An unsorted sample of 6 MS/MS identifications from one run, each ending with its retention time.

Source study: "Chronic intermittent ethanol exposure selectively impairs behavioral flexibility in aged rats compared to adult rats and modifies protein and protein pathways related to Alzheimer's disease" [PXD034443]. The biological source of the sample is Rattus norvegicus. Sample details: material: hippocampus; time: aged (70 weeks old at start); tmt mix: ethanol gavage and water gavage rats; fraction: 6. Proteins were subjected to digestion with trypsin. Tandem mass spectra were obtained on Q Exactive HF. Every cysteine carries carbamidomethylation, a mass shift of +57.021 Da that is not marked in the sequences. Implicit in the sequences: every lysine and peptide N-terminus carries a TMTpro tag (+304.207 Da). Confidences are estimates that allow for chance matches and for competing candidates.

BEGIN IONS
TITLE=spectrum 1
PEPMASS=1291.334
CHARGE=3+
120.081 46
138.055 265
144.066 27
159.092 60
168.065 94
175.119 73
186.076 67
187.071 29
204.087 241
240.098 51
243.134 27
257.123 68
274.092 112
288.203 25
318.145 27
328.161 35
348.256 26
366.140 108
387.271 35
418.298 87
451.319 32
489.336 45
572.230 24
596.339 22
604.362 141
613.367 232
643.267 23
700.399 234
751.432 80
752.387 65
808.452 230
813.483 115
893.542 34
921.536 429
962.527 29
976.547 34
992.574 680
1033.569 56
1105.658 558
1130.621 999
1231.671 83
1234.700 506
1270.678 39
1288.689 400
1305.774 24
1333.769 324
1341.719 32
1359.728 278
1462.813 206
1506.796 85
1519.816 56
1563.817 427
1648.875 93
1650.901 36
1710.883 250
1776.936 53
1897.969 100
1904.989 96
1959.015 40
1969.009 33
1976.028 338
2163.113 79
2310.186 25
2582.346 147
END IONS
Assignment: LADFGLAIEVEGEQQAWFGFAGTPGYLSPEVLR (prob. 0.99)
Identified fragments: 120.081 [Imm-F], 159.092 [Imm-W], 175.119 [y1], 187.071 [int(AD)], 243.134 [int(IE)], 257.123 [int(QQ)], 288.203 [y2], 318.145 [int(PGY)], 328.161 [int(QQA)], 387.271 [y3], 418.298 [b1], 489.336 [b2], 596.339 [y5-NH3], 604.362 [b3], 613.367 [y5], 700.399 [y6], 751.432 [b4], 808.452 [b5], 813.483 [y7], 893.542 [a6], 921.536 [b6], 976.547 [y8], 992.574 [b7], 1033.569 [y9], 1105.658 [b8], 1130.621 [y10], 1231.671 [y11], 1234.700 [b9], 1270.678 [y12-H2O], 1288.689 [y12], 1305.774 [a10], 1333.769 [b10], 1341.719 [y13-H2O], 1359.728 [y13], 1462.813 [b11], 1506.796 [y14], 1563.817 [y15], 1648.875 [b13], 1710.883 [y16], 1776.936 [b14], 1904.989 [b15], 1959.015 [b16-NH3], 1976.028 [b16]
Eluted at 107.3 min

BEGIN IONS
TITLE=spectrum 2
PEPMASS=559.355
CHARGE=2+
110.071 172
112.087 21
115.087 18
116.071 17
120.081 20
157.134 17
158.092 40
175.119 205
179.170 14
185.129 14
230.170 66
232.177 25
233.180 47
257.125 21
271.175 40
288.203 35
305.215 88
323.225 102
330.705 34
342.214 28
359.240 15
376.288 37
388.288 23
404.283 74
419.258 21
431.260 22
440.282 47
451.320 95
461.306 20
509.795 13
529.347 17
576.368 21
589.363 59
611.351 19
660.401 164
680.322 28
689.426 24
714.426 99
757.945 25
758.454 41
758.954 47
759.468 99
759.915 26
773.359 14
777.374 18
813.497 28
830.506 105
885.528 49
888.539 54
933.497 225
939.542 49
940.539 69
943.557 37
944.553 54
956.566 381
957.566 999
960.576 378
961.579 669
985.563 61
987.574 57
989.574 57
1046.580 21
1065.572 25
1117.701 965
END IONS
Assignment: VGQAVALR (prob. 0.99)
Identified fragments: 112.087 [Imm-R-NH3], 158.092 [y1-NH3], 175.119 [y1], 271.175 [y2-NH3], 288.203 [y2], 305.215 [intact tag], 342.214 [y3-NH3], 359.240 [y3], 376.288 [a1], 404.283 [b1], 461.306 [b2], 529.347 [y5], 589.363 [b3], 660.401 [b4], 714.426 [y7], 759.468 [b5], 830.506 [b6], 1117.701 [parent]
Eluted at 44.1 min

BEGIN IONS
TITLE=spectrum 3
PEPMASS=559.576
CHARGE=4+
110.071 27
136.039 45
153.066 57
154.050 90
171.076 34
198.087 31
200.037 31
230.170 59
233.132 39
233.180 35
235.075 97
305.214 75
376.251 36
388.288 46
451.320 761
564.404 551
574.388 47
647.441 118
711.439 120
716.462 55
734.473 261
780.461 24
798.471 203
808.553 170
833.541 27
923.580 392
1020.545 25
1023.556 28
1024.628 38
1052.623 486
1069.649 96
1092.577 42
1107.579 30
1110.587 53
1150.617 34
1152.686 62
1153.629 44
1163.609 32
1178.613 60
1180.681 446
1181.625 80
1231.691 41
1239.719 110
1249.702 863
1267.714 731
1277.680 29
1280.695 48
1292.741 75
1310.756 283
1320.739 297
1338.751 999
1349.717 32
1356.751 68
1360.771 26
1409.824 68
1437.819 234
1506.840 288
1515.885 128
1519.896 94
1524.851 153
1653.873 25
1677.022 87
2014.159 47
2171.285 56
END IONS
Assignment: AKDEQSAVSM(ox)LK (prob. 0.99)
Identified fragments: 235.075 [int(SM(ox))], 305.214 [intact tag], 376.251 [b1], 451.320 [y1], 564.404 [y2], 647.441 [y3-CH4SO], 711.439 [y3], 734.473 [y4-CH4SO], 780.461 [y4-H2O], 798.471 [y4], 808.553 [b2], 833.541 [y5-CH4SO], 923.580 [b3], 1024.628 [a4], 1052.623 [b4], 1152.686 [a5], 1180.681 [b5], 1239.719 [a6], 1249.702 [b6-H2O], 1267.714 [b6], 1310.756 [a7], 1320.739 [b7-H2O], 1338.751 [b7], 1409.824 [a8], 1437.819 [b8], 1506.840 [b9-H2O], 1524.851 [b9], 1653.873 [b10-H2O]
Eluted at 45.6 min

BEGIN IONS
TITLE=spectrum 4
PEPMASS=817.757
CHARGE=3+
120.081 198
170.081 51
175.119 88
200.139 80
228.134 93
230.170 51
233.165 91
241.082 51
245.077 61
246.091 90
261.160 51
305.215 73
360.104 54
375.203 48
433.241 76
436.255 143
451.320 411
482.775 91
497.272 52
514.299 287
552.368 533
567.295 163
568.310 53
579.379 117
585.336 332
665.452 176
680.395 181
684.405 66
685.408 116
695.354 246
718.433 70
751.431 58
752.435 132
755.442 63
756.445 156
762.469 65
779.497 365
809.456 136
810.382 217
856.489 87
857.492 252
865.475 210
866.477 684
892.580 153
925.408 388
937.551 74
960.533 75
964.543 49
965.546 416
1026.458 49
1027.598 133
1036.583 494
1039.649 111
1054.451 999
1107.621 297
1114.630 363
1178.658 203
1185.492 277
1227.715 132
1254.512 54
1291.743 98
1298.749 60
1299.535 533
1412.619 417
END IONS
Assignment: MMQDDEMNIFINLTK (prob. 0.99)
Identified fragments: 120.081 [Imm-F], 200.139 [int(NI-CO)], 228.134 [int(NI)], 233.165 [int(IF-CO)], 245.077 [int(DE)], 246.091 [int(MN)], 261.160 [int(IF)], 305.215 [intact tag], 360.104 [int(DDE)], 375.203 [int(NIF)], 436.255 [b1], 451.320 [y1], 552.368 [y2], 567.295 [b2], 665.452 [y3], 695.354 [b3], 762.469 [y4-NH3], 779.497 [y4], 810.382 [b4], 892.580 [y5], 925.408 [b5], 1026.458 [a6], 1039.649 [y6], 1054.451 [b6], 1185.492 [b7], 1299.535 [b8], 1412.619 [b9]
Eluted at 97.7 min

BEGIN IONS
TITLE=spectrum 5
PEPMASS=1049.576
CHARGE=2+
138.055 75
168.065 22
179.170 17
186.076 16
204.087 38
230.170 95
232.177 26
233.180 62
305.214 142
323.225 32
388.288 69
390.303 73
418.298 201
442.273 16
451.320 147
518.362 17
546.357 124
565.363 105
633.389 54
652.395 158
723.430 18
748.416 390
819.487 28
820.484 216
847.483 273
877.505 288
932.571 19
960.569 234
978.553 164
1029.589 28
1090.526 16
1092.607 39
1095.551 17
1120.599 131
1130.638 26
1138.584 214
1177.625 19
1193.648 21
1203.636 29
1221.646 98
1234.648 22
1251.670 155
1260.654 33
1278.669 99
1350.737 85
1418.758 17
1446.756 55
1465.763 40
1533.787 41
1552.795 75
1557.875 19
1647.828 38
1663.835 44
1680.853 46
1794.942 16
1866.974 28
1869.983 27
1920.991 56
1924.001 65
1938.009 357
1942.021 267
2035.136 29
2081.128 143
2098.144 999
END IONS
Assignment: LQSDVLCTGPASNK (prob. 0.99)
Identified fragments: 305.214 [intact tag], 390.303 [a1], 418.298 [b1], 451.320 [y1], 518.362 [a2], 546.357 [b2], 565.363 [y2], 633.389 [b3], 652.395 [y3], 723.430 [y4], 748.416 [b4], 819.487 [a5], 820.484 [y5], 847.483 [b5], 877.505 [y6], 932.571 [a6], 960.569 [b6], 978.553 [y7], 1092.607 [a7], 1120.599 [b7], 1138.584 [y8], 1193.648 [a8], 1203.636 [b8-H2O], 1221.646 [b8], 1234.648 [y9-NH3], 1251.670 [y9], 1260.654 [b9-H2O], 1278.669 [b9], 1350.737 [y10], 1418.758 [a11], 1446.756 [b11], 1465.763 [y11], 1533.787 [b12], 1552.795 [y12], 1647.828 [b13], 1663.835 [y13-NH3], 1680.853 [y13], 2098.144 [parent]
Eluted at 61.3 min

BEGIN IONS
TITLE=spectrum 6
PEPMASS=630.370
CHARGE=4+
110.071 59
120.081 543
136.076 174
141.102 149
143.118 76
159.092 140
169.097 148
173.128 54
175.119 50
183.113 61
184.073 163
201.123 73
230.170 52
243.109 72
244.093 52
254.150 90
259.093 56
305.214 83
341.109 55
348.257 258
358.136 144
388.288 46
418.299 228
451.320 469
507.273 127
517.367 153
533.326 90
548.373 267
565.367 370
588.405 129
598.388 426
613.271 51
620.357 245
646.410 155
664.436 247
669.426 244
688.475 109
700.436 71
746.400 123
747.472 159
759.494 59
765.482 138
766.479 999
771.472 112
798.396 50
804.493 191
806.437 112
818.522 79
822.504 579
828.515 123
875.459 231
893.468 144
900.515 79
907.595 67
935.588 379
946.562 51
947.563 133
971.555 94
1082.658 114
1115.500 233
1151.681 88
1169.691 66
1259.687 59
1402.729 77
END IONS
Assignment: LFVTGLFSLNQDIPAFK (prob. 0.99)
Identified fragments: 120.081 [Imm-F], 141.102 [int(PA-CO)], 169.097 [int(PA)], 173.128 [int(VT-CO)], 183.113 [int(VT-H2O)], 201.123 [int(VT)], 243.109 [int(NQ)], 244.093 [int(QD)], 305.214 [intact tag], 358.136 [int(NQD)], 418.299 [b1], 451.320 [y1], 565.367 [b2], 598.388 [y2], 664.436 [b3], 669.426 [y3], 747.472 [b4-H2O], 765.482 [b4], 766.479 [y4], 804.493 [b5-H2O], 822.504 [b5], 907.595 [a6], 935.588 [b6], 1082.658 [b7], 1151.681 [b8-H2O], 1169.691 [b8]
Eluted at 105.3 min